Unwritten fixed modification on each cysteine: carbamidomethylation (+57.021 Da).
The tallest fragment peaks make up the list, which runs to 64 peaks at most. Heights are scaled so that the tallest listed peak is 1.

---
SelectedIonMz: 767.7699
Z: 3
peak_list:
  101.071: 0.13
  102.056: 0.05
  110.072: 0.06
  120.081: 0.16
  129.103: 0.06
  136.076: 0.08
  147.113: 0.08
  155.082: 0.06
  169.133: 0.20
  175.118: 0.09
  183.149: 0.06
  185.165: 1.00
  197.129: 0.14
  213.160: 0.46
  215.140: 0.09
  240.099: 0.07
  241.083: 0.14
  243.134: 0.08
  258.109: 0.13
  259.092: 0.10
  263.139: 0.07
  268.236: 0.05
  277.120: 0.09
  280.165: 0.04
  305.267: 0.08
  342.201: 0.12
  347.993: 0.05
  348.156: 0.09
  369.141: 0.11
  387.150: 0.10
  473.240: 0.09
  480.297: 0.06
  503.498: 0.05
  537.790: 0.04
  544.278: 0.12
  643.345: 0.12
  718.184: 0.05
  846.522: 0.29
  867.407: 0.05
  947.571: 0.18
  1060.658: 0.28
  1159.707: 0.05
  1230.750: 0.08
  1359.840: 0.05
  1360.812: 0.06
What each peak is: 147.11 y1 +K, 480.30 y4 +PHV, 846.52 y7 +PLR, 947.57 y8 +T, 1060.66 y9 +I, 1230.75 y11 +AV, 213.16 b2 +VI, 342.20 b3 +E, 129.10 y1-H2O, 185.17 a2, 169.13 int(PV-CO), 197.13 int(PV), 215.14 int(IT), 240.10 int(EQ-H2O), 241.08 int(EE-H2O), 243.13 int(IE), 258.11 int(EQ), 259.09 int(EE), 348.16 int(FEA), 369.14 int(EEQ-H2O), 387.15 int(EEQ), 473.24 int(PVFE), 544.28 int(PVFEA), 643.35 int(PVFEAV), 101.07 immonium Q, 102.06 immonium E, 110.07 immonium H, 120.08 immonium F
Interpretation: VIEEQPVFEAVITPLRPHVK
Assignment confidence: strong, 90%
Formula: C107H173N27O29
Matched intensity: 82%
Cleavages seen: 8 of 19
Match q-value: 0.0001
Observed mass: 2300.288 Da

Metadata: Organism of origin: Cupriavidus necator H16. Sample details: strain: Re2058/pCB113 (derived from H16); material: promoter pull-down eluate from crude protein extract; medium: mineral salts medium with canola oil and urea; treatment: promoter DNA pull-down. The protease here was trypsin. These spectra were measured on Q Exactive HF. Charge deconvolution was applied to those fragments whose charge was readable.